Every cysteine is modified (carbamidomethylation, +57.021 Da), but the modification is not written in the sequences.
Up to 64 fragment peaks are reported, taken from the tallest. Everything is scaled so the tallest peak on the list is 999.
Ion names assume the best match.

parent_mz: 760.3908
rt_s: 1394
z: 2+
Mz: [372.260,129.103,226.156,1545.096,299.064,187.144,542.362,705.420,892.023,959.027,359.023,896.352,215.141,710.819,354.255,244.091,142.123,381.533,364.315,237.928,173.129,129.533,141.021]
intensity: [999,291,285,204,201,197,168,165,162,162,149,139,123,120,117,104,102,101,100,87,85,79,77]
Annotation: y3 +PKK = 372.260, y5 +GI = 542.362, y6 +Y = 705.420, b2 +LT = 215.141, y1-H2O = 129.103, a2 = 187.144, internal GGE = 244.091
Best hit: LTGGEDNQYGIPKK (strong, 90%)
PTMs: none | Elemental formula: C66H106N18O23 | Monoisotopic mass: 1518.7678 Da | Error: -0.5 ppm | Matched intensity: 49% | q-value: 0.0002 | From protein: Small ribosomal subunit protein RACK1 (ASC1, P83774) | Residues: 47-60 | Residues whose order the peaks leave open: L1-T2, G3-Q8, G10-I11, P12-K14

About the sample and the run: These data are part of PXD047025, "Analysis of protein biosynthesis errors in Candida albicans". organism=Candida albicans. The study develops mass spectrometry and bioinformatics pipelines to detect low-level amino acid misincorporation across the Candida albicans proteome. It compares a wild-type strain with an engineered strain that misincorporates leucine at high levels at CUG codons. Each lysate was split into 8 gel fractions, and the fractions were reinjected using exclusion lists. Experimental condition: strain: T0; genotype: wild type; material: cells; medium: YPD; time: exponential phase (OD 1.0-1.5). Proteins were digested with trypsin. The spectra were recorded on Q Exactive.